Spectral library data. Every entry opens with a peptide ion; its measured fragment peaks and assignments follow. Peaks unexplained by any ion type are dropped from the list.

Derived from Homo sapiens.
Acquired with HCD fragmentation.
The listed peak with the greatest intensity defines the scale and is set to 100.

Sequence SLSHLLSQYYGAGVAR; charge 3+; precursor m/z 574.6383
* 110.071 -> 19 imm H
* 136.075 -> 100 imm Y
* 173.128 -> 8 a2
* 175.119 -> 15 y1
* 201.123 -> 3 b2
* 216.098 -> 5 internal-SQ
* 221.091 -> 3 internal-YG
* 225.098 -> 3 internal-SH
* 229.129 -> 5 y2-NH3
* 246.155 -> 3 y2
* 338.181 -> 4 internal-LSH
* 402.245 -> 16 y4
* 473.282 -> 11 y5
* 510.302 -> 3 a5
* 530.304 -> 59 y6
* 538.298 -> 12 b5
* 651.381 -> 10 b6
* 693.367 -> 25 y7
* 738.418 -> 3 b7
* 848.459 -> 8 b8-H2O
* 856.433 -> 8 y8
* 866.472 -> 10 b8
* 1029.534 -> 7 b9
Assignment confidence: firm